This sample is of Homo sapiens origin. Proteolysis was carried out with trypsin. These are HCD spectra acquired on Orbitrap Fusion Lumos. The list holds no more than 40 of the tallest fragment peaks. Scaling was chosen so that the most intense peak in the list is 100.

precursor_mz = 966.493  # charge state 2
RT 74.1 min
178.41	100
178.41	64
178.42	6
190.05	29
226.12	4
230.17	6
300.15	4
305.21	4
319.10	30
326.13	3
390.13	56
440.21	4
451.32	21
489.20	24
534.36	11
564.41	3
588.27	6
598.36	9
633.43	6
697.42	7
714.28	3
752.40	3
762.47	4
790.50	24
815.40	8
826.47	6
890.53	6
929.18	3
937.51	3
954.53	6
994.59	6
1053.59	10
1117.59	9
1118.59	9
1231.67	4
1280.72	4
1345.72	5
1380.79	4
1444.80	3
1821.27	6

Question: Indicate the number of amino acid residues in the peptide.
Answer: Number of residues: 13.

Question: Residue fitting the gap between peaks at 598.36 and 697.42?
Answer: gap=99.06; residue=valine (V); residue mass=99.07

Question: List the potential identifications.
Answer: {"[+42.0106]-M[+15.9949]EAVVNLYQEVM[+15.9949]K[+304.2071]": 0.99}

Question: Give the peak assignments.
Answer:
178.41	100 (unassigned)
178.41	64 (unassigned)
178.42	6 (unassigned)
190.05	29 (b1)
226.12	4 (unassigned)
230.17	6 (unassigned)
300.15	4 (EAV internal)
305.21	4 (intact tag)
319.10	30 (b2)
326.13	3 (b3-CH4SO)
390.13	56 (b3)
440.21	4 (unassigned)
451.32	21 (y1)
489.20	24 (b4)
534.36	11 (y2-CH4SO)
564.41	3 (unassigned)
588.27	6 (b5)
598.36	9 (y2)
633.43	6 (y3-CH4SO)
697.42	7 (y3)
714.28	3 (unassigned)
752.40	3 (unassigned)
762.47	4 (y4-CH4SO)
790.50	24 (unassigned)
815.40	8 (b7)
826.47	6 (y4)
890.53	6 (y5-CH4SO)
929.18	3 (unassigned)
937.51	3 (unassigned)
954.53	6 (y5)
994.59	6 (unassigned)
1053.59	10 (y6-CH4SO)
1117.59	9 (y6)
1118.59	9 (y6 isotope)
1231.67	4 (unassigned)
1280.72	4 (y8-CH4SO)
1345.72	5 (unassigned)
1380.79	4 (unassigned)
1444.80	3 (unassigned)
1821.27	6 (unassigned)

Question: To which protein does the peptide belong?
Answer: Very long chain fatty acid elongase 1 (ELOVL1, Q9BW60), residues 1 to 13.

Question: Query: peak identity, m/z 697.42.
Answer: At m/z 697.42 the ion is y3, which denotes the last 3 residues (VMK), charge 1+.

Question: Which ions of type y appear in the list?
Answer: y1, y2, y3, y4, y5 and y6.